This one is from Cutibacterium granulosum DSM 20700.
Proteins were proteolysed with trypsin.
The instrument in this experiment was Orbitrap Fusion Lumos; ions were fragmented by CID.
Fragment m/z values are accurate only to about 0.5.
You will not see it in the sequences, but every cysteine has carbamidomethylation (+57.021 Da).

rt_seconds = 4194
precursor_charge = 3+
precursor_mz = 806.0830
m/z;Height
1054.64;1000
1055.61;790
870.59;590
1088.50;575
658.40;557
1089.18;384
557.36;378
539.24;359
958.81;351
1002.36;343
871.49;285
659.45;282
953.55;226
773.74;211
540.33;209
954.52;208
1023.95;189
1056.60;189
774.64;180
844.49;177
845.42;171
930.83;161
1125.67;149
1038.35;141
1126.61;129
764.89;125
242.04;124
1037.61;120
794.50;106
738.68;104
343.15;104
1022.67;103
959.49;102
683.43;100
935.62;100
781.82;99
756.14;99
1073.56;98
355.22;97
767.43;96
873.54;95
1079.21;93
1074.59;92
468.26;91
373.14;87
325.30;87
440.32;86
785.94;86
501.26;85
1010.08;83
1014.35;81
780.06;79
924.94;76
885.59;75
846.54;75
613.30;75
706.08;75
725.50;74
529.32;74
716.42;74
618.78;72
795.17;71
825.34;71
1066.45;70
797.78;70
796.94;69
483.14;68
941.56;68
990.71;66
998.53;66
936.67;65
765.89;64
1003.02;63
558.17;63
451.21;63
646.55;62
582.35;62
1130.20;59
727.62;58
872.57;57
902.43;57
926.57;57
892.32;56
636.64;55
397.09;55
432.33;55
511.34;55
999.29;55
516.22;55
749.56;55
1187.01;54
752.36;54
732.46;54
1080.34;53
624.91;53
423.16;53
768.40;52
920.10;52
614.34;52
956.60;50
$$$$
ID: LQTASGPLGELYLPLFGEHM[Oxidation]AR, 99%
Modifications: oxidation on M20; Monoisotopic mass: 2415.2257 Da; Mass error: +0.6 ppm; Share of listed intensity explained: 19%; Bond coverage: 6 of 21; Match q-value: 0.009; Measured neutral mass: 2415.227 Da; Stretches of unproven order: L1-Q2, G6-L13, P14-F16, G17-R22
Interpreted peaks:
m/z 870.59: b17-H2O 2+
m/z 1088.50: y20 2+
m/z 958.81: y17 2+
m/z 1002.36: y18 2+
m/z 242.04: b2
m/z 1037.61: y19 2+
m/z 343.15: b3
m/z 959.49: y8-NH3
m/z 1073.56: y9
m/z 1079.21: y20-H2O 2+
m/z 501.26: b5
m/z 716.42: y6